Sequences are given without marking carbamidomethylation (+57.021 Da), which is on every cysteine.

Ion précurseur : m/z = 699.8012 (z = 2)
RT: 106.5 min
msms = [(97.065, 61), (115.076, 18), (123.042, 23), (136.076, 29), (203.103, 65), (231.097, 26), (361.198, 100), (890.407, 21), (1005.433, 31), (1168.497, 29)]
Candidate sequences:
1. TEYDEVWDWR	strong
Mods: none | Calculated monoisotopic mass: 1397.5888 Da | Intensity explained: 75% | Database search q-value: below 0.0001 | Protein match: Heat shock protein 90C (HSP90C, Q66T67) | Observed mass: 1397.588 Da | Order not shown by the fragments: T1-E2, E5-D8, W9-R10
Peak identities: 136.08 = Imm-Y, 203.10 = a2, 231.10 = b2, 361.20 = y2, 890.41 = y6, 1005.43 = y7, 1168.50 = y8

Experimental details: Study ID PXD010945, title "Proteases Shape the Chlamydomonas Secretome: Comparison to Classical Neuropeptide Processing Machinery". The analysed material came from Chlamydomonas reinhardtii. The protease used was trypsin. Spectra from Orbitrap Fusion.